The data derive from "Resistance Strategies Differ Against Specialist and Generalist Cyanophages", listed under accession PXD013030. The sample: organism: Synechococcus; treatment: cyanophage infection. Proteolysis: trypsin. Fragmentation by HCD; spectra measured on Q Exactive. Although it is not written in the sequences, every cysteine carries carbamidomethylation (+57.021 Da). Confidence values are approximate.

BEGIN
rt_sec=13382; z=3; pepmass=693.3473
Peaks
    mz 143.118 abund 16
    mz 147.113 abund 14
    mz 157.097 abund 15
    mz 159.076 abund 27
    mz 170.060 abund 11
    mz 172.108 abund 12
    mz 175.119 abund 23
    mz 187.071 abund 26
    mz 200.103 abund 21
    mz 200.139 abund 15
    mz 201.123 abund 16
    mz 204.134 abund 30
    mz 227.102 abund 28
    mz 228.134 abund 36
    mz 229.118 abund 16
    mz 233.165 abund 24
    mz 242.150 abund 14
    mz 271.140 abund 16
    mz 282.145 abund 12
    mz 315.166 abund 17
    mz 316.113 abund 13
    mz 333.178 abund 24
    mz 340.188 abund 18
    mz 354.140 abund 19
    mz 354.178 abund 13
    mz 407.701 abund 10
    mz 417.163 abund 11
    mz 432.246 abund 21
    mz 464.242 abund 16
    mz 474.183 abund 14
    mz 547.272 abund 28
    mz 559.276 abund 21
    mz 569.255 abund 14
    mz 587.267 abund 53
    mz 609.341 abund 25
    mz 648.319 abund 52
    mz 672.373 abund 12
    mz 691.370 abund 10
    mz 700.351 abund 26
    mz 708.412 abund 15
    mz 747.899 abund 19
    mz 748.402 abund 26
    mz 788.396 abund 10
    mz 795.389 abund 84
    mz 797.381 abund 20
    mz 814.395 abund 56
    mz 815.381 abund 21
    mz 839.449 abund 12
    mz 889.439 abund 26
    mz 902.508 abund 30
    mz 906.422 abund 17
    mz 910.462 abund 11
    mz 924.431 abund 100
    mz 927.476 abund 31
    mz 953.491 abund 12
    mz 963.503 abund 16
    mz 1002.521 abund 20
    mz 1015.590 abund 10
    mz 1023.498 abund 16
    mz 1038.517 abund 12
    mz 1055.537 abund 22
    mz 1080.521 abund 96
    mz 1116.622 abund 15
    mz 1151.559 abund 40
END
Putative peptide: N(deam)AETGIINLAGVEFTDVEGK
Confidence: 98%
Alternative assignments: none found
Modifications: deamidation on N1
Formula: C90H144N22O34
Monoisotopic mass: 2077.0215 Da
Precursor error: -0.7 ppm
Backbone bonds with an ion: 18 of 19
Order not shown by the fragments: N1-A2
Matched peaks: y1+ +K (147.11) | y2+ +G (204.13) | y3+ +E (333.18) | y4+ +V (432.25) | y5+ +D (547.27) | y6+ +T (648.32) | y7+ +F (795.39) | y8+ +E (924.43) | y9+ +V (1023.50) | y10+ +G (1080.52) | y11+ +A (1151.56) | b2+ +N(deam)A (187.07) | b3+ +E (316.11) | b4+ +T (417.16) | b5+ +G (474.18) | b6+ +I (587.27) | b7+ +I (700.35) | b8+ +N (814.40) | b9+ +L (927.48) | b11+ +AG (1055.54) | y3-H2O+ (315.17) | y8-H2O+ (906.42) | b6-H2O+ (569.26) | b11-NH3+ (1038.52) | a2+ (159.08) | a6+ (559.28) | GV internal (157.10) | IN-CO internal (200.14) | VE-CO internal (201.12) | IN internal (228.13) | VE internal (229.12) | LAG internal (242.15)